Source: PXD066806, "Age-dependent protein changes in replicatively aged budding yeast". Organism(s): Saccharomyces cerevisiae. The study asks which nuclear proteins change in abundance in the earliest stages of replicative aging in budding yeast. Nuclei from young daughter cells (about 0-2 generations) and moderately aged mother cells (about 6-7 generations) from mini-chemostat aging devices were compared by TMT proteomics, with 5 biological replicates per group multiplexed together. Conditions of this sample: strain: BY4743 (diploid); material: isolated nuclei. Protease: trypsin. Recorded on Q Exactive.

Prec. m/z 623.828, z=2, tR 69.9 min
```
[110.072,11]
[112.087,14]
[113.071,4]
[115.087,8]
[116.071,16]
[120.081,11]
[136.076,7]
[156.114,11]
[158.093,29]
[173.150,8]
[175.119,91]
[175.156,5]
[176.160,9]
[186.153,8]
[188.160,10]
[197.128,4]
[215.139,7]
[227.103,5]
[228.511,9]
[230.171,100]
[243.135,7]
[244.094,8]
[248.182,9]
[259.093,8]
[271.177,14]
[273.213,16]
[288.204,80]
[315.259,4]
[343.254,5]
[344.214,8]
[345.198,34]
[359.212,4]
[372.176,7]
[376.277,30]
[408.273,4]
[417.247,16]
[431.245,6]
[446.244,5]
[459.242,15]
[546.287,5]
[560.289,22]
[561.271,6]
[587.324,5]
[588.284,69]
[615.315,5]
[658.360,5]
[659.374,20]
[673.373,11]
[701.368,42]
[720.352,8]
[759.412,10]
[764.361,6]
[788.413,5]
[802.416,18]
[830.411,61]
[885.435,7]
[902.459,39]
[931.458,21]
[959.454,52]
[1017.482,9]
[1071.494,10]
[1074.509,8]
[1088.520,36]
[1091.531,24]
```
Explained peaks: 175.119: y1 +R | 288.204: y2 +L | 417.247: y3 +E | 546.287: y4 +E | 659.374: y5 +L | 788.413: y6 +E | 902.459: y7 +N | 345.198: b1 +[TMT6plex]-D | 459.242: b2 +N | 588.284: b3 +E | 701.368: b4 +L | 830.411: b5 +E | 959.454: b6 +E | 158.093: y1-NH3 | 271.177: y2-NH3 | 885.435: y7-NH3 | 431.245: a2 | 560.289: a3 | 673.373: a4 | 802.416: a5 | 931.458: a6 | 615.315: prec-NH3^2 | 215.139: EL-CO internal | 243.135: EL internal | 244.094: NE internal | 259.093: EE internal | 372.176: ELE internal | 112.087: immonium R-NH3 | 230.171: whole tag
Match: [TMT6plex]-DNELEELR (0.99)
PTMs: a TMT 6/10/11-plex tag on the N-terminus | Chemical formula: C49[13C]4H88N13[15N]O20 | Explained intensity: 71% | Bonds covered: 7 of 7 | Protein match: Medium-chain fatty acid ethyl ester synthase/esterase 2 (EHT1, P38295) | Protein's organism: Saccharomyces cerevisiae | Measured neutral mass: 1245.641 Da